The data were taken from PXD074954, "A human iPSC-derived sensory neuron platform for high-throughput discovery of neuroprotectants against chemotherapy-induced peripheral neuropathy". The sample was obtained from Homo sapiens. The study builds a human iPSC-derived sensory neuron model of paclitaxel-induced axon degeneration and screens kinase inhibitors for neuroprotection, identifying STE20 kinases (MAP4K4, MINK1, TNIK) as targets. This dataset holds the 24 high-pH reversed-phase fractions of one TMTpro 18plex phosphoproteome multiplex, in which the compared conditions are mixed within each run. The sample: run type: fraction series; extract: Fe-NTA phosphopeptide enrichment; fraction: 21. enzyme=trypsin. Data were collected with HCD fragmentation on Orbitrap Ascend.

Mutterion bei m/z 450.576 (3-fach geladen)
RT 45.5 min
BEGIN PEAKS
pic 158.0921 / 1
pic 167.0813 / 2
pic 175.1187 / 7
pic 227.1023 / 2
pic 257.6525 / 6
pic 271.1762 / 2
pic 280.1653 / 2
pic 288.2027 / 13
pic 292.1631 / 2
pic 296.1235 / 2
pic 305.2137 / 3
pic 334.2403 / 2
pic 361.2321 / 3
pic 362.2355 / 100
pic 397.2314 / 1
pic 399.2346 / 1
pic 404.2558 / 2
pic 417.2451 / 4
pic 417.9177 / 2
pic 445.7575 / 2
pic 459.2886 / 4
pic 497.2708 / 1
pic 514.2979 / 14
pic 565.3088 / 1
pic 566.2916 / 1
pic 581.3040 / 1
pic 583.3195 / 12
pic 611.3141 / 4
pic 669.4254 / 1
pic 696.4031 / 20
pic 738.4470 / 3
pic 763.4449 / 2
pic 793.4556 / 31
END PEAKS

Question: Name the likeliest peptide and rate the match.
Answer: (+304.21)-GPPLS(+79.97)PEIR 0.99

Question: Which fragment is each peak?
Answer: 158.0921 is y1-NH3+, 175.1187 is y1+, 227.1023 is PE internal, 257.6525 is y4++, 271.1762 is y2-NH3+, 288.2027 is y2+, 292.1631 is y5-H3PO4++, 305.2137 is intact tag, 334.2403 is a1+, 362.2355 is b1+, 397.2314 is y7-H3PO4++, 399.2346 is y3-H2O+, 417.2451 is y3+, 417.9177 is precursor-H3PO4+++, 445.7575 is y8-H3PO4++, 459.2886 is b2+, 497.2708 is y4-NH3+, 514.2979 is y4+, 583.3195 is y5-H3PO4+, 669.4254 is b4+, 696.4031 is y6-H3PO4+, 738.4470 is b5-H3PO4+, 793.4556 is y7-H3PO4+

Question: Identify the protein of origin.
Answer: Chromosome alignment-maintaining phosphoprotein 1 (CHAMP1, Q96JM3), residues 423 to 431.

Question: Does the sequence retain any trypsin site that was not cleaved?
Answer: It has none.

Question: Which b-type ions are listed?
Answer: b1, b2 and b4.

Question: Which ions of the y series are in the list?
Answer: y1, y2, y3 and y4.